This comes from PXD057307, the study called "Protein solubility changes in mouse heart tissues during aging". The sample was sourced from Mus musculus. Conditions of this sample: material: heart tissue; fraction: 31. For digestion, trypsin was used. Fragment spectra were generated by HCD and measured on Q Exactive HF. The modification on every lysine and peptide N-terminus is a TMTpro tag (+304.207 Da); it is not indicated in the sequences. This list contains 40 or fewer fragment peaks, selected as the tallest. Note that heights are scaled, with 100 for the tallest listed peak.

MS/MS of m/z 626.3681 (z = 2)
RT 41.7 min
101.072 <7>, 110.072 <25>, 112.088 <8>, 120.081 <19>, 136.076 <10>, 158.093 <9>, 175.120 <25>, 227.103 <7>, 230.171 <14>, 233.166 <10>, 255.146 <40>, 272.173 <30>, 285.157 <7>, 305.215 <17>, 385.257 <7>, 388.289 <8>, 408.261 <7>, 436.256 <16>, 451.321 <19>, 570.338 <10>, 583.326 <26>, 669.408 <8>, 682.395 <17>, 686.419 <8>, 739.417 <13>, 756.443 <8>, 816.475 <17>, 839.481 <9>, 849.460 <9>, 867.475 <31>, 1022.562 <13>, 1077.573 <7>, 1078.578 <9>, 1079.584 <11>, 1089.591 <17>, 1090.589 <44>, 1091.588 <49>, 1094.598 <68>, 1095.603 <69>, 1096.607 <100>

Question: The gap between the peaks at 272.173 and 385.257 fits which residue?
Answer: The observed gap, 113.084, agrees with the residue mass of leucine or isoleucine (L/I), 113.084.

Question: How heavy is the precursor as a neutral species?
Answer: Subtract 1.00728 from the m/z and multiply the result by 2: 1250.722 Da.

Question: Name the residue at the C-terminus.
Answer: R = arginine.

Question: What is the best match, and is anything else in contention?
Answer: MFVGQIPR 0.99

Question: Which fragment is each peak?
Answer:
m/z 101.072: imm Q
m/z 112.088: imm R-NH3
m/z 120.081: imm F
m/z 158.093: y(1)-NH3
m/z 175.120: y(1)
m/z 255.146: y(2)-NH3
m/z 272.173: y(2)
m/z 285.157: internal VGQ
m/z 305.215: tag ion
m/z 385.257: y(3)
m/z 408.261: a(1)
m/z 436.256: b(1)
m/z 570.338: y(5)
m/z 583.326: b(2)
m/z 669.408: y(6)
m/z 682.395: b(3)
m/z 739.417: b(4)
m/z 816.475: y(7)
m/z 839.481: a(5)
m/z 849.460: b(5)-H2O
m/z 867.475: b(5)

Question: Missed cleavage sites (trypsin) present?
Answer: No missed sites.

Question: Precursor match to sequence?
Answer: Expected m/z 626.3638; deviation +6.9 ppm.